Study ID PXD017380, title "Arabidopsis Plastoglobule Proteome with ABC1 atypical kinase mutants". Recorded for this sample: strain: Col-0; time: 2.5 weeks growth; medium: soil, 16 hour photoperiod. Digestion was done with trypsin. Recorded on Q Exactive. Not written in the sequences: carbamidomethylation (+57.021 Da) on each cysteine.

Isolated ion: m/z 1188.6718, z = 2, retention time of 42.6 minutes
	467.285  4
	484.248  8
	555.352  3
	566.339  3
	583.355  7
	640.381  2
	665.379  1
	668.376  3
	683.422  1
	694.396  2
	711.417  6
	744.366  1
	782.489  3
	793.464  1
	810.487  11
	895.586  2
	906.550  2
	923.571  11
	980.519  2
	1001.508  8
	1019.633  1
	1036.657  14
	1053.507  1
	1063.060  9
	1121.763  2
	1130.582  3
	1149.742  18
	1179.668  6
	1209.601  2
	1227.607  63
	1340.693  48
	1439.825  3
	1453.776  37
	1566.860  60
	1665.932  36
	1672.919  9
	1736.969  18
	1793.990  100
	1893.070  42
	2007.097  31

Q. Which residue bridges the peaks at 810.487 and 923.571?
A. The separation is 113.084, consistent with leucine or isoleucine (L/I) at residue mass 113.084.

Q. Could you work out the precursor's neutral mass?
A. 2375.329 Da [(m/z − 1.00728) × 2].

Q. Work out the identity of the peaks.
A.
668.376	y6+
1001.508	y9+ +GFE
1227.607	y11+ +PE
1340.693	y12+ +L
1453.776	y13+ +I
1566.860	y14+ +L
1665.932	y15+ +V
1736.969	y16+ +A
1793.990	y17+ +G
2007.097	y19+ +NV
583.355	b6+
640.381	b7+ +G
711.417	b8+ +A
810.487	b9+ +V
923.571	b10+ +L
1036.657	b11+ +I
1149.742	b12+ +L
1209.601	y11-H2O+
694.396	b8-NH3+
793.464	b9-NH3+
906.550	b10-NH3+
1019.633	b11-NH3+
683.422	a8+
782.489	a9+
1179.668	p-H2O++

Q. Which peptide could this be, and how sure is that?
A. KGALNVGAVLILPEGFELAPPDR
Estimated confidence: 99%

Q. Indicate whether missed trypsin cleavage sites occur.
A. After K1; 1 in total.

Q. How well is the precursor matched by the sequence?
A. Theoretical m/z 1188.6679; mass error +3.3 ppm.

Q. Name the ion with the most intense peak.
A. The peak at m/z 1793.990 belongs to y17+, i.e. the last 17 residues (GAVLILPEGFELAPPDR), charge 1+.

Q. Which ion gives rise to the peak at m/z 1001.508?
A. The annotation at m/z 1001.508 is y9+, which stands for the last 9 residues (GFELAPPDR), charge 1+.